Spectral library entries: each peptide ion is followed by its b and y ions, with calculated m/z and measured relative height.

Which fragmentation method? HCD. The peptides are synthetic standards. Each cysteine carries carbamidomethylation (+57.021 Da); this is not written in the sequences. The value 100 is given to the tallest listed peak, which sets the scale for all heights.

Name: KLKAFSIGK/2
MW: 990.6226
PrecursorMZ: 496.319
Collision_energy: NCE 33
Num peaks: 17
147.113 28 y1
204.134 73 y2
242.186 22 b2
317.218 14 y3
370.281 6 b3
375.729 12 y7++
404.250 23 y4
432.271 5 y8++
441.318 4 b4
551.319 25 y5
588.387 5 b5
622.356 60 y6
675.419 10 b6
750.451 100 y7
788.503 17 b7
845.524 12 b8
863.535 61 y8

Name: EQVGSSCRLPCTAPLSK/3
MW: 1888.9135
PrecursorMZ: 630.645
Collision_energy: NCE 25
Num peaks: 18
147.113 4 y1
234.145 3 y2
258.108 22 b2
357.177 5 b3
437.229 11 y8++
444.282 8 y4
501.230 1 b5
515.319 1 y5
571.821 4 y10++
588.262 4 b6
651.836 9 y11++
695.352 26 y12++
738.869 19 y13++
767.379 100 y14++
776.397 3 y7
816.913 55 y15++
872.411 2 b16++
873.450 13 y8

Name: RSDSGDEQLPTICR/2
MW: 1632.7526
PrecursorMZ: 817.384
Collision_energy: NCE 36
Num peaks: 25
175.119 51 y1
244.140 11 b2
335.150 11 y2
359.167 88 b3
438.178 3 b8++
446.199 2 b4
448.234 8 y3
503.221 6 b5
549.281 3 y4
618.248 100 b6
646.334 55 y5
747.290 27 b7
759.418 13 y6
875.349 46 b8
887.477 31 y7
988.433 52 b9
1016.519 89 y8
1131.546 3 y9
1186.533 14 b11
1188.568 6 y10
1275.600 52 y11
1299.618 7 b12
1390.627 7 y12
1459.648 3 b13
1477.659 12 y13

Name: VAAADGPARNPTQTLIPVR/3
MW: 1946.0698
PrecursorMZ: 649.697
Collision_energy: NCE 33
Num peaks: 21
171.113 40 b2
175.119 15 y1
186.124 1 y3++
242.150 24 b3
371.240 17 y3
428.214 3 b5
462.238 2 b10++
484.324 8 y4
597.408 8 y5
625.318 6 b13++
698.456 17 y6
731.928 21 y13++
760.439 100 y14++
809.426 9 b9
817.952 48 y15++
826.515 15 y7
853.471 43 y16++
888.989 54 y17++
923.469 6 b10
924.508 23 y18++
1024.615 6 y9

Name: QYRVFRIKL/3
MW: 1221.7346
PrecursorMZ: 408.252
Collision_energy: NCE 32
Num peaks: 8
132.102 100 y1
260.197 16 y2
425.738 24 b6++
482.280 59 b7++
546.327 56 b8++
547.845 52 y8++
676.450 11 y5
694.367 10 b5

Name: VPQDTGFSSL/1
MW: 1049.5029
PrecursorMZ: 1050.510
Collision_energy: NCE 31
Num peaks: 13
197.128 18 b2
219.134 6 y2
325.187 18 b3
440.214 45 b4
541.262 34 b5
598.283 20 b6
611.304 11 y6
726.330 5 y7
745.352 37 b7
832.384 12 b8
854.389 8 y8
919.416 11 b9
951.442 100 y9

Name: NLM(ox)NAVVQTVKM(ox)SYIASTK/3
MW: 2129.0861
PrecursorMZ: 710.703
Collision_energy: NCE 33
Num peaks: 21
147.113 68 y1
228.134 100 b2
248.160 34 y2
335.193 35 y3
375.170 33 b3
406.230 58 y4
519.314 14 y5
522.773 12 y9++
560.250 8 b5
682.377 14 y6
686.861 12 y12++
736.395 67 y13++
769.409 29 y7
785.929 42 y14++
821.448 47 y15++
878.469 70 y16++
916.444 30 y8
951.987 45 y17++
1044.539 29 y9
1244.656 12 y11
1471.782 13 y13

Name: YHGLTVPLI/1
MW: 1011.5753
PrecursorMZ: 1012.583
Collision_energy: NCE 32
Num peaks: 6
301.130 100 b2
342.239 37 y3
358.151 69 b3
471.235 38 b4
572.283 45 b5
671.351 74 b6

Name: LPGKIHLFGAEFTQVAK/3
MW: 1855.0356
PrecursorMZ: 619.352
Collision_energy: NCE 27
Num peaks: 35
147.113 8 y1
211.144 12 b2
218.150 12 y2
317.218 5 y3
323.705 29 b6++
347.200 1 y6++
380.247 20 b7++
396.261 6 b4
445.277 4 y4
453.782 23 b8++
482.292 6 b9++
509.345 1 b5
517.811 10 b10++
546.325 11 y5
582.332 89 b11++
605.827 5 y11++
646.404 19 b6
655.866 7 b12++
674.356 7 y12++
693.393 22 y6
706.390 1 b13++
730.898 5 y13++
759.488 8 b7
770.420 9 b14++
794.946 2 y14++
819.954 7 b15++
822.436 19 y7
823.457 68 y15++
855.472 4 b16++
871.983 100 y16++
893.473 11 y8
950.494 52 y9
1097.563 28 y10
1210.647 5 y11
1347.706 2 y12

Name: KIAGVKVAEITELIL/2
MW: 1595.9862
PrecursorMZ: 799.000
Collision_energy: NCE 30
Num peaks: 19
132.102 3 y1
242.186 5 b2
245.186 20 y2
313.223 3 b3
358.270 2 y3
448.782 2 b9++
469.313 26 b5
505.324 8 b10++
555.848 11 b11++
620.369 84 b12++
676.911 100 b13++
696.477 7 b7
733.453 25 b14++
767.514 5 b8
896.556 8 b9
1009.640 13 b10
1110.688 6 b11
1239.731 11 b12
1352.815 14 b13

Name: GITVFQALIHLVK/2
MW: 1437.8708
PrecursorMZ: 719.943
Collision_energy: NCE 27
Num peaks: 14
147.113 39 y1
171.113 22 b2
272.160 58 b3
496.324 41 y4
518.297 16 b5
584.366 37 y10++
609.408 18 y5
634.890 63 y11++
722.492 18 y6
793.529 47 y7
921.588 55 y8
1068.656 100 y9
1167.725 21 y10
1193.704 16 b11

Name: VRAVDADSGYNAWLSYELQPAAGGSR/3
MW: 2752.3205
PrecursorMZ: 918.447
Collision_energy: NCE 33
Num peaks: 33
175.119 8 y1
308.164 3 y7++
319.172 4 y3
327.214 3 b3
376.194 11 y4
426.282 5 b4
447.231 21 y5
517.749 2 b10++
518.268 8 y6
541.309 12 b5
574.770 5 b11++
610.289 17 b12++
612.346 3 b6
615.321 100 y7
703.328 5 b13++
727.373 20 b7
743.379 26 y8
759.870 4 b14++
814.405 4 b8
856.464 30 y9
871.427 13 b9
985.506 22 y10
1034.490 14 b10
1148.533 27 b11
1148.569 27 y11
1219.570 39 b12
1235.601 43 y12
1348.686 20 y13
1405.650 10 b13
1518.734 6 b14
1534.765 5 y14
1605.766 3 b15
1605.802 3 y15

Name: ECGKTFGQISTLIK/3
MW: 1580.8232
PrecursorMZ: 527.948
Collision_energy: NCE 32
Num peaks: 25
147.113 27 y1
187.144 2 y3++
260.197 28 y2
281.184 1 y5++
290.081 7 b2
337.726 3 y6++
373.281 13 y3
454.700 1 b8++
474.329 19 y4
475.197 1 b4
503.800 1 y9++
511.242 1 b9++
554.324 1 y10++
561.361 100 y5
576.245 1 b5
618.372 3 y11++
646.882 20 y12++
674.445 55 y6
723.313 1 b6
726.898 6 y13++
802.503 6 y7
859.525 16 y8
908.393 4 b8
1006.593 6 y9
1107.641 9 y10